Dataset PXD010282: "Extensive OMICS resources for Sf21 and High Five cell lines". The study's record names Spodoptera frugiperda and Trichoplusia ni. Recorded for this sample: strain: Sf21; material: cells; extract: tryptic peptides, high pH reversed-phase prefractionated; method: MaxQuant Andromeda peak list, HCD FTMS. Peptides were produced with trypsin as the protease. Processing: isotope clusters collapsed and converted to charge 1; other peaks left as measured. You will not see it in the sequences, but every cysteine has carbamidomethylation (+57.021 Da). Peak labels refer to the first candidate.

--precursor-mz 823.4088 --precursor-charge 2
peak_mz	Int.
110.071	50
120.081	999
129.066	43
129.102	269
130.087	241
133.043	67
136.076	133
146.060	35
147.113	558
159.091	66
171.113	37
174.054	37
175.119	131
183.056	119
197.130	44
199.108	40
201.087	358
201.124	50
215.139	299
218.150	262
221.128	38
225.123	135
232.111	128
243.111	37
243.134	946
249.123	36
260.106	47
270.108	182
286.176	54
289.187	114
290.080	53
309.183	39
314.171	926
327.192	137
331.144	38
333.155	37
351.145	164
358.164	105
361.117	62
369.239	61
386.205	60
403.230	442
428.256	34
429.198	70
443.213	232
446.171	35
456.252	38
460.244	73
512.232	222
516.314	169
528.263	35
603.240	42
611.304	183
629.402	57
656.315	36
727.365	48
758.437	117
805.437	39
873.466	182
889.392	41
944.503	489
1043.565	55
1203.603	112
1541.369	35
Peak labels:
y1 147.113
y2 218.150
y3 289.187
y4 403.230
y5 516.314
y6 629.402
y7 758.437
y8 873.466
y9 944.503
y10 1043.565
y11 1203.603
b2 243.134
b3 314.171
b4 443.213
b5 603.240
y1-H2O 129.102
y1-NH3 130.087
y2-NH3 201.124
y4-NH3 386.205
b2-H2O 225.123
a2 215.139
a3 286.176
int VA 171.113
int AE 201.087
int CV-CO 232.111
int CV 260.106
int EC 290.080
int CVA 331.144
int AEC 361.117
int ADEL 429.198
int CVAD 446.171
imm. C(cam) 133.043
Likeliest peptide: (fo)-TIAECVADELINAAK
Reliability: 0.90
Elemental formula: C69H116N18O26S | Calculated monoisotopic mass: 1644.8029 Da | Mass error: +0.1 ppm | Matched intensity: 67% | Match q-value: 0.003 | Stretches of unproven order: T1-I2